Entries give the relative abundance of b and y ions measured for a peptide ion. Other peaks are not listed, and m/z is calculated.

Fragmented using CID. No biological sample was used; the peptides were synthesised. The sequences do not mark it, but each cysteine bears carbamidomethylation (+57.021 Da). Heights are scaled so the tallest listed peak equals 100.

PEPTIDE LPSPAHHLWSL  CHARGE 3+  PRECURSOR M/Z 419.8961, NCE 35
1) {"mz": 132.102, "int": 8} <y1>
2) {"mz": 211.144, "int": 3} <b2>
3) {"mz": 219.134, "int": 21} <y2>
4) {"mz": 298.176, "int": 1} <b3>
5) {"mz": 302.166, "int": 1} <b6 2+>
6) {"mz": 328.182, "int": 1} <y5 2+>
7) {"mz": 370.696, "int": 8} <b7 2+>
8) {"mz": 395.229, "int": 1} <b4>
9) {"mz": 396.711, "int": 1} <y6 2+>
10) {"mz": 405.213, "int": 11} <y3>
11) {"mz": 432.230, "int": 1} <y7 2+>
12) {"mz": 466.266, "int": 1} <b5>
13) {"mz": 480.756, "int": 1} <y8 2+>
14) {"mz": 518.297, "int": 1} <y4>
15) {"mz": 524.272, "int": 20} <y9 2+>
16) {"mz": 563.793, "int": 87} <b10 2+>
17) {"mz": 572.799, "int": 100} <y10 2+>
18) {"mz": 603.325, "int": 1} <b6>
19) {"mz": 655.356, "int": 1} <y5>
20) {"mz": 740.384, "int": 2} <b7>
21) {"mz": 792.415, "int": 1} <y6>
22) {"mz": 853.468, "int": 1} <b8>
23) {"mz": 863.452, "int": 1} <y7>
24) {"mz": 960.505, "int": 1} <y8>
25) {"mz": 1039.547, "int": 1} <b9>
26) {"mz": 1047.537, "int": 1} <y9>

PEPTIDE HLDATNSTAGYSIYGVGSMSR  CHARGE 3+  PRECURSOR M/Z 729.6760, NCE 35
1) {"mz": 219.111, "int": 1} <b4 2+>
2) {"mz": 251.150, "int": 1} <b2>
3) {"mz": 262.151, "int": 8} <y2>
4) {"mz": 347.171, "int": 1} <y7 2+>
5) {"mz": 366.177, "int": 1} <b3>
6) {"mz": 393.191, "int": 14} <y3>
7) {"mz": 420.696, "int": 1} <b8 2+>
8) {"mz": 428.703, "int": 5} <y8 2+>
9) {"mz": 437.214, "int": 1} <b4>
10) {"mz": 456.215, "int": 1} <b9 2+>
11) {"mz": 480.223, "int": 73} <y4>
12) {"mz": 484.725, "int": 2} <b10 2+>
13) {"mz": 485.245, "int": 4} <y9 2+>
14) {"mz": 528.761, "int": 5} <y10 2+>
15) {"mz": 537.245, "int": 73} <y5>
16) {"mz": 538.262, "int": 12} <b5>
17) {"mz": 566.257, "int": 19} <b11 2+>
18) {"mz": 609.773, "int": 10} <b12 2+>
19) {"mz": 610.292, "int": 8} <y11 2+>
20) {"mz": 636.313, "int": 21} <y6>
21) {"mz": 638.803, "int": 5} <y12 2+>
22) {"mz": 652.305, "int": 8} <b6>
23) {"mz": 666.315, "int": 15} <b13 2+>
24) {"mz": 693.335, "int": 86} <y7>
25) {"mz": 739.337, "int": 26} <b7>
26) {"mz": 747.847, "int": 37} <b14 2+>
27) {"mz": 768.362, "int": 5} <y15 2+>
28) {"mz": 776.357, "int": 35} <b15 2+>
29) {"mz": 825.892, "int": 81} <b16 2+>
30) {"mz": 840.385, "int": 6} <b8>
31) {"mz": 854.402, "int": 100} <b17 2+>
32) {"mz": 856.398, "int": 72} <y8>
33) {"mz": 897.918, "int": 29} <b18 2+>
34) {"mz": 911.422, "int": 6} <b9>
35) {"mz": 911.425, "int": 6} <y18 2+>
36) {"mz": 963.439, "int": 36} <b19 2+>
37) {"mz": 968.443, "int": 13} <b10>
38) {"mz": 968.939, "int": 13} <y19 2+>
39) {"mz": 969.482, "int": 25} <y9>
40) {"mz": 1006.955, "int": 33} <b20 2+>
41) {"mz": 1025.481, "int": 1} <y20 2+>
42) {"mz": 1056.514, "int": 13} <y10>
43) {"mz": 1131.506, "int": 7} <b11>
44) {"mz": 1218.539, "int": 8} <b12>
45) {"mz": 1219.578, "int": 1} <y11>
46) {"mz": 1276.599, "int": 3} <y12>
47) {"mz": 1331.623, "int": 7} <b13>
48) {"mz": 1347.636, "int": 1} <y13>
49) {"mz": 1551.707, "int": 1} <b15>

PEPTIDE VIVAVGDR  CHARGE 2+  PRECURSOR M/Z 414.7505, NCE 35
1) {"mz": 175.119, "int": 1} <y1>
2) {"mz": 213.160, "int": 46} <b2>
3) {"mz": 223.622, "int": 1} <y4 2+>
4) {"mz": 290.146, "int": 2} <y2>
5) {"mz": 308.674, "int": 8} <y6 2+>
6) {"mz": 312.228, "int": 16} <b3>
7) {"mz": 347.167, "int": 31} <y3>
8) {"mz": 365.216, "int": 1} <y7 2+>
9) {"mz": 383.265, "int": 16} <b4>
10) {"mz": 446.236, "int": 18} <y4>
11) {"mz": 482.334, "int": 21} <b5>
12) {"mz": 517.273, "int": 31} <y5>
13) {"mz": 539.355, "int": 2} <b6>
14) {"mz": 616.341, "int": 100} <y6>
15) {"mz": 654.382, "int": 1} <b7>
16) {"mz": 729.425, "int": 1} <y7>

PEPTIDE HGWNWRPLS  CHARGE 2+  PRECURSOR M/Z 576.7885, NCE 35
1) {"mz": 195.088, "int": 30} <b2>
2) {"mz": 219.134, "int": 1} <y2>
3) {"mz": 248.109, "int": 1} <b4 2+>
4) {"mz": 316.187, "int": 12} <y3>
5) {"mz": 329.687, "int": 1} <y5 2+>
6) {"mz": 341.148, "int": 1} <b5 2+>
7) {"mz": 381.167, "int": 19} <b3>
8) {"mz": 386.709, "int": 1} <y6 2+>
9) {"mz": 419.199, "int": 9} <b6 2+>
10) {"mz": 467.725, "int": 5} <b7 2+>
11) {"mz": 472.288, "int": 14} <y4>
12) {"mz": 495.210, "int": 13} <b4>
13) {"mz": 508.259, "int": 2} <y8 2+>
14) {"mz": 524.267, "int": 43} <b8 2+>
15) {"mz": 658.367, "int": 24} <y5>
16) {"mz": 681.289, "int": 10} <b5>
17) {"mz": 772.410, "int": 60} <y6>
18) {"mz": 837.390, "int": 27} <b6>
19) {"mz": 934.443, "int": 1} <b7>
20) {"mz": 958.489, "int": 98} <y7>
21) {"mz": 1015.511, "int": 100} <y8>
22) {"mz": 1047.527, "int": 1} <b8>

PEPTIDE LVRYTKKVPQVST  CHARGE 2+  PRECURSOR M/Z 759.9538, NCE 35
1) {"mz": 306.166, "int": 1} <y3>
2) {"mz": 369.261, "int": 5} <b3>
3) {"mz": 381.237, "int": 1} <b6 2+>
4) {"mz": 434.225, "int": 1} <y4>
5) {"mz": 494.819, "int": 6} <b8 2+>
6) {"mz": 531.277, "int": 46} <y5>
7) {"mz": 532.324, "int": 11} <b4>
8) {"mz": 543.345, "int": 4} <b9 2+>
9) {"mz": 607.374, "int": 24} <b10 2+>
10) {"mz": 630.346, "int": 10} <y6>
11) {"mz": 633.372, "int": 4} <b5>
12) {"mz": 656.909, "int": 84} <b11 2+>
13) {"mz": 700.425, "int": 31} <b12 2+>
14) {"mz": 703.412, "int": 2} <y12 2+>
15) {"mz": 761.467, "int": 1} <b6>
16) {"mz": 886.536, "int": 1} <y8>
17) {"mz": 889.562, "int": 23} <b7>
18) {"mz": 987.583, "int": 2} <y9>
19) {"mz": 988.630, "int": 100} <b8>
20) {"mz": 1085.683, "int": 1} <b9>
21) {"mz": 1150.647, "int": 3} <y10>
22) {"mz": 1213.742, "int": 1} <b10>
23) {"mz": 1312.810, "int": 1} <b11>

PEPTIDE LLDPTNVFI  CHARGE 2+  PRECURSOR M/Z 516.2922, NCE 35
1) {"mz": 227.175, "int": 7} <b2>
2) {"mz": 279.170, "int": 65} <y2>
3) {"mz": 342.202, "int": 32} <b3>
4) {"mz": 378.239, "int": 42} <y3>
5) {"mz": 492.282, "int": 25} <y4>
6) {"mz": 540.303, "int": 13} <b5>
7) {"mz": 593.329, "int": 2} <y5>
8) {"mz": 654.346, "int": 51} <b6>
9) {"mz": 690.382, "int": 34} <y6>
10) {"mz": 753.414, "int": 100} <b7>
11) {"mz": 805.409, "int": 8} <y7>
12) {"mz": 900.483, "int": 86} <b8>
13) {"mz": 918.493, "int": 4} <y8>

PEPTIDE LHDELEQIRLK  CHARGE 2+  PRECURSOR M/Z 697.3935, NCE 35
1) {"mz": 251.150, "int": 36} <b2>
2) {"mz": 260.197, "int": 6} <y2>
3) {"mz": 304.656, "int": 3} <b5 2+>
4) {"mz": 329.224, "int": 3} <y5 2+>
5) {"mz": 366.177, "int": 19} <b3>
6) {"mz": 416.298, "int": 23} <y3>
7) {"mz": 433.206, "int": 1} <b7 2+>
8) {"mz": 450.287, "int": 5} <y7 2+>
9) {"mz": 495.220, "int": 32} <b4>
10) {"mz": 514.809, "int": 5} <y8 2+>
11) {"mz": 529.382, "int": 22} <y4>
12) {"mz": 567.799, "int": 24} <b9 2+>
13) {"mz": 572.322, "int": 26} <y9 2+>
14) {"mz": 608.304, "int": 21} <b5>
15) {"mz": 624.341, "int": 42} <b10 2+>
16) {"mz": 657.441, "int": 37} <y5>
17) {"mz": 737.346, "int": 20} <b6>
18) {"mz": 786.483, "int": 33} <y6>
19) {"mz": 865.405, "int": 18} <b7>
20) {"mz": 899.567, "int": 24} <y7>
21) {"mz": 978.489, "int": 35} <b8>
22) {"mz": 1028.610, "int": 41} <y8>
23) {"mz": 1134.590, "int": 17} <b9>
24) {"mz": 1143.637, "int": 100} <y9>
25) {"mz": 1247.674, "int": 12} <b10>

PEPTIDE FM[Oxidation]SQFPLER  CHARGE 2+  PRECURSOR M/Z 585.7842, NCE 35
1) {"mz": 175.119, "int": 3} <y1>
2) {"mz": 295.111, "int": 25} <b2>
3) {"mz": 304.162, "int": 3} <y2>
4) {"mz": 331.187, "int": 1} <y5 2+>
5) {"mz": 382.143, "int": 6} <b3>
6) {"mz": 395.216, "int": 1} <y6 2+>
7) {"mz": 417.246, "int": 2} <y3>
8) {"mz": 438.732, "int": 1} <y7 2+>
9) {"mz": 510.202, "int": 13} <b4>
10) {"mz": 512.250, "int": 9} <y8 2+>
11) {"mz": 514.298, "int": 59} <y4>
12) {"mz": 657.270, "int": 21} <b5>
13) {"mz": 661.367, "int": 36} <y5>
14) {"mz": 754.323, "int": 1} <b6>
15) {"mz": 789.425, "int": 12} <y6>
16) {"mz": 867.407, "int": 2} <b7>
17) {"mz": 876.457, "int": 100} <y7>
18) {"mz": 996.450, "int": 6} <b8>
19) {"mz": 1023.493, "int": 1} <y8>

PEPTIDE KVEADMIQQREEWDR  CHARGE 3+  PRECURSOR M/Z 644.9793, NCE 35
1) {"mz": 228.171, "int": 1} <b2>
2) {"mz": 272.142, "int": 1} <b5 2+>
3) {"mz": 290.146, "int": 1} <y2>
4) {"mz": 303.138, "int": 1} <y4 2+>
5) {"mz": 357.213, "int": 1} <b3>
6) {"mz": 394.205, "int": 1} <b7 2+>
7) {"mz": 428.250, "int": 1} <b4>
8) {"mz": 445.709, "int": 1} <y6 2+>
9) {"mz": 458.234, "int": 1} <b8 2+>
10) {"mz": 476.225, "int": 3} <y3>
11) {"mz": 509.739, "int": 1} <y7 2+>
12) {"mz": 522.263, "int": 1} <b9 2+>
13) {"mz": 543.277, "int": 4} <b5>
14) {"mz": 573.768, "int": 2} <y8 2+>
15) {"mz": 600.314, "int": 1} <b10 2+>
16) {"mz": 605.268, "int": 3} <y4>
17) {"mz": 630.310, "int": 3} <y9 2+>
18) {"mz": 664.835, "int": 1} <b11 2+>
19) {"mz": 674.318, "int": 1} <b6>
20) {"mz": 695.830, "int": 35} <y10 2+>
21) {"mz": 729.356, "int": 3} <b12 2+>
22) {"mz": 734.310, "int": 1} <y5>
23) {"mz": 753.344, "int": 7} <y11 2+>
24) {"mz": 787.402, "int": 1} <b7>
25) {"mz": 788.862, "int": 28} <y12 2+>
26) {"mz": 822.396, "int": 1} <b13 2+>
27) {"mz": 853.384, "int": 65} <y13 2+>
28) {"mz": 879.909, "int": 15} <b14 2+>
29) {"mz": 902.918, "int": 100} <y14 2+>
30) {"mz": 915.460, "int": 1} <b8>
31) {"mz": 1018.470, "int": 1} <y7>
32) {"mz": 1043.519, "int": 1} <b9>
33) {"mz": 1146.529, "int": 1} <y8>
34) {"mz": 1199.620, "int": 1} <b10>
35) {"mz": 1259.613, "int": 1} <y9>
36) {"mz": 1328.663, "int": 1} <b11>

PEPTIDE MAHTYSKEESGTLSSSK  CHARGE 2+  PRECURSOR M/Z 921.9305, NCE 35
1) {"mz": 321.177, "int": 5} <y3>
2) {"mz": 340.144, "int": 10} <b3>
3) {"mz": 408.209, "int": 15} <y4>
4) {"mz": 441.191, "int": 10} <b4>
5) {"mz": 512.743, "int": 1} <y10 2+>
6) {"mz": 521.293, "int": 7} <y5>
7) {"mz": 604.255, "int": 15} <b5>
8) {"mz": 611.264, "int": 3} <b11 2+>
9) {"mz": 620.307, "int": 3} <y12 2+>
10) {"mz": 622.341, "int": 7} <y6>
11) {"mz": 661.788, "int": 2} <b12 2+>
12) {"mz": 679.362, "int": 14} <y7>
13) {"mz": 691.287, "int": 19} <b6>
14) {"mz": 718.330, "int": 4} <b13 2+>
15) {"mz": 752.362, "int": 11} <y14 2+>
16) {"mz": 761.846, "int": 5} <b14 2+>
17) {"mz": 766.394, "int": 36} <y8>
18) {"mz": 805.362, "int": 3} <b15 2+>
19) {"mz": 819.382, "int": 16} <b7>
20) {"mz": 820.892, "int": 100} <y15 2+>
21) {"mz": 848.878, "int": 10} <b16 2+>
22) {"mz": 856.410, "int": 13} <y16 2+>
23) {"mz": 895.437, "int": 35} <y9>
24) {"mz": 948.424, "int": 9} <b8>
25) {"mz": 1024.479, "int": 43} <y10>
26) {"mz": 1077.467, "int": 23} <b9>
27) {"mz": 1152.574, "int": 22} <y11>
28) {"mz": 1164.499, "int": 8} <b10>
29) {"mz": 1221.521, "int": 10} <b11>
30) {"mz": 1239.606, "int": 64} <y12>
31) {"mz": 1322.568, "int": 5} <b12>
32) {"mz": 1402.670, "int": 48} <y13>
33) {"mz": 1435.652, "int": 16} <b13>
34) {"mz": 1503.717, "int": 32} <y14>
35) {"mz": 1522.684, "int": 6} <b14>
36) {"mz": 1609.716, "int": 3} <b15>
37) {"mz": 1640.776, "int": 1} <y15>
38) {"mz": 1696.748, "int": 1} <b16>
39) {"mz": 1711.813, "int": 1} <y16>

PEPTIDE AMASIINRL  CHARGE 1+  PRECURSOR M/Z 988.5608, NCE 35
1) {"mz": 288.203, "int": 2} <y2>
2) {"mz": 361.154, "int": 3} <b4>
3) {"mz": 402.246, "int": 6} <y3>
4) {"mz": 474.238, "int": 11} <b5>
5) {"mz": 515.330, "int": 4} <y4>
6) {"mz": 587.322, "int": 8} <b6>
7) {"mz": 628.414, "int": 8} <y5>
8) {"mz": 701.365, "int": 4} <b7>
9) {"mz": 715.446, "int": 5} <y6>
10) {"mz": 786.483, "int": 12} <y7>
11) {"mz": 857.466, "int": 100} <b8>
12) {"mz": 917.524, "int": 2} <y8>

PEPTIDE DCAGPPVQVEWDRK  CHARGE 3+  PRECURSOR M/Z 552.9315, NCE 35
1) {"mz": 276.065, "int": 11} <b2>
2) {"mz": 302.664, "int": 1} <y4 2+>
3) {"mz": 303.214, "int": 1} <y2>
4) {"mz": 347.102, "int": 4} <b3>
5) {"mz": 367.185, "int": 1} <y5 2+>
6) {"mz": 404.123, "int": 3} <b4>
7) {"mz": 416.719, "int": 1} <y6 2+>
8) {"mz": 418.241, "int": 1} <y3>
9) {"mz": 480.749, "int": 1} <y7 2+>
10) {"mz": 501.176, "int": 1} <b5>
11) {"mz": 530.283, "int": 1} <y8 2+>
12) {"mz": 578.809, "int": 1} <y9 2+>
13) {"mz": 598.229, "int": 1} <b6>
14) {"mz": 604.320, "int": 1} <y4>
15) {"mz": 627.336, "int": 26} <y10 2+>
16) {"mz": 655.846, "int": 66} <y11 2+>
17) {"mz": 691.365, "int": 100} <y12 2+>
18) {"mz": 697.297, "int": 1} <b7>
19) {"mz": 733.363, "int": 1} <y5>
20) {"mz": 755.841, "int": 1} <b13 2+>
21) {"mz": 771.380, "int": 1} <y13 2+>
22) {"mz": 825.356, "int": 1} <b8>
23) {"mz": 832.431, "int": 1} <y6>
24) {"mz": 924.424, "int": 1} <b9>
25) {"mz": 960.490, "int": 1} <y7>
26) {"mz": 1053.467, "int": 1} <b10>
27) {"mz": 1059.558, "int": 1} <y8>
28) {"mz": 1156.611, "int": 1} <y9>
29) {"mz": 1239.546, "int": 1} <b11>
30) {"mz": 1253.664, "int": 1} <y10>

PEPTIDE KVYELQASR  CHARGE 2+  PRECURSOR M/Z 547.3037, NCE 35
1) {"mz": 175.119, "int": 1} <y1>
2) {"mz": 228.171, "int": 5} <b2>
3) {"mz": 262.151, "int": 2} <y2>
4) {"mz": 317.184, "int": 1} <b5 2+>
5) {"mz": 333.188, "int": 7} <y3>
6) {"mz": 381.213, "int": 1} <b6 2+>
7) {"mz": 391.234, "int": 3} <b3>
8) {"mz": 416.732, "int": 1} <b7 2+>
9) {"mz": 433.722, "int": 1} <y7 2+>
10) {"mz": 461.247, "int": 13} <y4>
11) {"mz": 483.256, "int": 1} <y8 2+>
12) {"mz": 520.277, "int": 5} <b4>
13) {"mz": 574.331, "int": 23} <y5>
14) {"mz": 633.361, "int": 4} <b5>
15) {"mz": 703.373, "int": 18} <y6>
16) {"mz": 761.419, "int": 2} <b6>
17) {"mz": 832.456, "int": 3} <b7>
18) {"mz": 866.437, "int": 100} <y7>
19) {"mz": 919.488, "int": 2} <b8>
20) {"mz": 965.505, "int": 50} <y8>